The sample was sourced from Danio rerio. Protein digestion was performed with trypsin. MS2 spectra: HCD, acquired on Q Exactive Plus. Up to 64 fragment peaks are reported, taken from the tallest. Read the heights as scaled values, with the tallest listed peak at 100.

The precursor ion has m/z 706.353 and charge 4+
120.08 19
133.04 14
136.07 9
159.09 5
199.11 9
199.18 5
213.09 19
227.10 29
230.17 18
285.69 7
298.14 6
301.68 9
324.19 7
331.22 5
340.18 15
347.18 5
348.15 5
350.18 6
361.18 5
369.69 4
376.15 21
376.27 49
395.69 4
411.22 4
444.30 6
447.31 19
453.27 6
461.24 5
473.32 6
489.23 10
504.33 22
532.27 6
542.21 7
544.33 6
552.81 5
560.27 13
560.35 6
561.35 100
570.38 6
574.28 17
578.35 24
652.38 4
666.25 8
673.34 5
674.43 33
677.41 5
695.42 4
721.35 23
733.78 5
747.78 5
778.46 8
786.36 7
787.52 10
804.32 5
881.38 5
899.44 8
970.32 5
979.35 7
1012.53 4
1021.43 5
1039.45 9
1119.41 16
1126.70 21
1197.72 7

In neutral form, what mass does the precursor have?
With 1.00728 as the proton mass, (m/z − 1.00728) × 4 = 2821.383 Da.

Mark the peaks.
[(376.27, "y1 +K[TMT6plex]"), (504.33, "y2 +Q"), (561.35, "y3 +G"), (674.43, "y4 +L"), (787.52, "y5 +L"), (1126.70, "y8 +PEI"), (1197.72, "y9 +A"), (331.22, "b1 +[TMT6plex]-T"), (979.35, "b5"), (544.33, "y3-NH3"), (574.28, "b3-H3PO4"), (721.35, "b4-H3PO4"), (881.38, "b5-H3PO4"), (1039.45, "b7-H3PO4"), (1119.41, "b7-H2O"), (199.11, "int. TP"), (213.09, "int. PD"), (227.10, "int. PE"), (298.14, "int. APE"), (340.18, "int. PEI"), (376.15, "int. PDY"), (411.22, "int. IAPE"), (453.27, "int. PEIL"), (489.23, "int. PDYI"), (560.27, "int. PDYIA"), (120.08, "imm F"), (133.04, "imm C(cam)"), (136.07, "imm Y"), (230.17, "cleaved tag")]

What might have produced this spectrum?
[TMT6plex]-TC[Carbamidomethyl]T[Phospho]FC[Carbamidomethyl]GTPDYIAPEILLGQK[TMT6plex]
Confidence in the match: 95%

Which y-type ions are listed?
y1, y2, y3, y4, y5, y8 and y9.

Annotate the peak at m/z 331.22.
You are looking at b1 at m/z 331.22, which corresponds to the first residue (T), charge 1+.